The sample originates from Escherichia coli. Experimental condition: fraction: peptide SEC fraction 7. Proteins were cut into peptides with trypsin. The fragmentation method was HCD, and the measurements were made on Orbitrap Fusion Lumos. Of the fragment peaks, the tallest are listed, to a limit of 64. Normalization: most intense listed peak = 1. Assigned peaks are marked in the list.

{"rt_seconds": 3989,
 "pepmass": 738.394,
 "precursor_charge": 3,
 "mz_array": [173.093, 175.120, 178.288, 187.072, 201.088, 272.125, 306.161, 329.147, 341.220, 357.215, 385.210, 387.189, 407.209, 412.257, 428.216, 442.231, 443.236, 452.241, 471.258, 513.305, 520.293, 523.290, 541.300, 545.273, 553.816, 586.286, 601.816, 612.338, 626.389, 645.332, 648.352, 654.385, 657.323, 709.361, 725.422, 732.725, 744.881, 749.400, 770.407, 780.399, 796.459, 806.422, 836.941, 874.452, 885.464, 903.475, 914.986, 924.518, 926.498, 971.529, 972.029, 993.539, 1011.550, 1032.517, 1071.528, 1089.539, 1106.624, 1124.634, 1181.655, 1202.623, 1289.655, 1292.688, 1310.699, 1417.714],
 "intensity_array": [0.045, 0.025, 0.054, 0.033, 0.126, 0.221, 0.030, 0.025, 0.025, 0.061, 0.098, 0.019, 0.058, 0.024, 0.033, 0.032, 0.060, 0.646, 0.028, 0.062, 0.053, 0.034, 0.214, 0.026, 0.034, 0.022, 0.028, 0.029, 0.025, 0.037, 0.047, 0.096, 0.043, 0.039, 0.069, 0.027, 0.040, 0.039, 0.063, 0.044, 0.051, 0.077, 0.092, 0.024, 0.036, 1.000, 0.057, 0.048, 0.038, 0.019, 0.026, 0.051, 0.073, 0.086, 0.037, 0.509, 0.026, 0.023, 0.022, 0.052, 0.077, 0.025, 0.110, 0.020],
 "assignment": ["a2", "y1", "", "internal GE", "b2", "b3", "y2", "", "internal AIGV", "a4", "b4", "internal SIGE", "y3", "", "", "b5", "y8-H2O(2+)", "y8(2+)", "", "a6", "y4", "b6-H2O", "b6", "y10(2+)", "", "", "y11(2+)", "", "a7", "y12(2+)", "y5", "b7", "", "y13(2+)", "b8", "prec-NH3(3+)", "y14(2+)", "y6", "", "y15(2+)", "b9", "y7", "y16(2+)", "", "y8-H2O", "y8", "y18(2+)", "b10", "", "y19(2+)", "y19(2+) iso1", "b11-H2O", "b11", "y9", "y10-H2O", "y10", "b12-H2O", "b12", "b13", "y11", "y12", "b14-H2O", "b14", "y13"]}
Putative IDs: {"GE[Methyl]AIGVIAAQSIGEPGTQLTMR": 0.85, "another sequence or form": 0.15}
Calculated monoisotopic mass: 2212.1522 Da | Bonds covered: 20 of 21 | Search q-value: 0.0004 | From protein: DNA-directed RNA polymerase subunit beta' (rpoC, P0A8T8) | Neutral mass: 2212.160 Da | Order not fixed by the main ion series: G1-E2